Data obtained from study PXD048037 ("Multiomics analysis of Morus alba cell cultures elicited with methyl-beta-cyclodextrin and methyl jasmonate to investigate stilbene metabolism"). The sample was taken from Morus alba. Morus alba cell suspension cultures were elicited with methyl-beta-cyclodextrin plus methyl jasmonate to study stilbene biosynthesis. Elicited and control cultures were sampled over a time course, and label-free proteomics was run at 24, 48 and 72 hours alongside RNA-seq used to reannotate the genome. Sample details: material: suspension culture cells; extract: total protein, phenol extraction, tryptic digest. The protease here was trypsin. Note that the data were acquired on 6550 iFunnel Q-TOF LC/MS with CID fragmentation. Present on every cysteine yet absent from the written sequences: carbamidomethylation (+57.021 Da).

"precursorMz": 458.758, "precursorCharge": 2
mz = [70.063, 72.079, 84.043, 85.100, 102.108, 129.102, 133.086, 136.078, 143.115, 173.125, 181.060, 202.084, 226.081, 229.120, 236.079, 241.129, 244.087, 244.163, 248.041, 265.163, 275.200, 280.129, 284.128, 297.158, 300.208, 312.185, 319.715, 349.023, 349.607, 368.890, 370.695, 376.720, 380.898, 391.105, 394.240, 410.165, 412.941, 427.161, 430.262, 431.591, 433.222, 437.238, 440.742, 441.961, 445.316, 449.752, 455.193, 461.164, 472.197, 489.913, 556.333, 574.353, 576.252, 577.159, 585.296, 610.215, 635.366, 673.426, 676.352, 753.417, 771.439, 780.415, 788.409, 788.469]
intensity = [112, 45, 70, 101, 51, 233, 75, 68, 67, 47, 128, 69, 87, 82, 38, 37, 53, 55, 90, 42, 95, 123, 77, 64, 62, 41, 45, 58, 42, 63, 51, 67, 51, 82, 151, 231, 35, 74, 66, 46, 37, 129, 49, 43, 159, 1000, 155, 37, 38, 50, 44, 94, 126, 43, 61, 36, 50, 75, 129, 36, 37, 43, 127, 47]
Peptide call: ENVEIGKK
Confidence: 0.98
Modifications: none
Theoretical neutral mass: 915.5025 Da
Matched intensity: 34%
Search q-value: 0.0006
Precursor neutral mass: 915.501 Da
Order not fixed by the main ion series: G6-K8
Assigned peaks:
72.079	imm V
129.102	y1-H2O
226.081	b2-H2O
394.240	y7(2+)
445.316	y4
449.752	precursor-H2O(2+)
472.197	b4
574.353	y5
585.296	b5
673.426	y6